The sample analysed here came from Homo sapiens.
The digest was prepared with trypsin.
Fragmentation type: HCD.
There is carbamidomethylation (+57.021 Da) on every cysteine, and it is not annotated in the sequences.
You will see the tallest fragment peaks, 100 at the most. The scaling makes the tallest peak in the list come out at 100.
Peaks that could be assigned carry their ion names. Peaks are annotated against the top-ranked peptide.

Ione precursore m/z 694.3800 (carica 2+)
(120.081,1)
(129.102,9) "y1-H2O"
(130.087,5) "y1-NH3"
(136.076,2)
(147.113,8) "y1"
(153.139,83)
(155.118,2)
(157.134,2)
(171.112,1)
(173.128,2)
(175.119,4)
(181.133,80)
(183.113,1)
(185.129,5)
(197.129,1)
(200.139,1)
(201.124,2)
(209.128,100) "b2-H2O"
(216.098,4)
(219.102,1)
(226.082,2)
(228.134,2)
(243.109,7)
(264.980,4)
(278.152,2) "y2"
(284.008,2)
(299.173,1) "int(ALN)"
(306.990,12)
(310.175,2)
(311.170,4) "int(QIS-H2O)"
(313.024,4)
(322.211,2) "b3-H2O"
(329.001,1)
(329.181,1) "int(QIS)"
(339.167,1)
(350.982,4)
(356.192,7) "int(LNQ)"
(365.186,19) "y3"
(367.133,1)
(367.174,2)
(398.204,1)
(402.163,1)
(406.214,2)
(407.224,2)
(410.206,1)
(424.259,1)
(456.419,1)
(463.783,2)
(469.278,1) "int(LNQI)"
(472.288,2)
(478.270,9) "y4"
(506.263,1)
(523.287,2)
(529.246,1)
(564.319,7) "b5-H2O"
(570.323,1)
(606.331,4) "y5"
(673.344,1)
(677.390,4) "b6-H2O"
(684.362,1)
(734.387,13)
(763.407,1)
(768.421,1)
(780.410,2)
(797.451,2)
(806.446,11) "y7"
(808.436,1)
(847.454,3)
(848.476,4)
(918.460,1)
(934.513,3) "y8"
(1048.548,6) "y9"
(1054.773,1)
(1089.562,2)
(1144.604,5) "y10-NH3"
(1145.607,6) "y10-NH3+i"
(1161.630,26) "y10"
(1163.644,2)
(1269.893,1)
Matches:
1) [Acetyl]-LALNQISQISMK - 0.90
Mods: acetylation on the N-terminus
Chemical formula: C60H106N16O19S
Theoretical neutral mass: 1386.7541 Da
Explained intensity: 45%
Backbone bonds with an ion: 9 of 11
Protein match: Ribosome-recycling factor, mitochondrial (MRRF, Q96E11)
Species: Homo sapiens
Precursor neutral mass: 1386.745 Da
Residues whose order the peaks leave open: L1-A2, I6-S7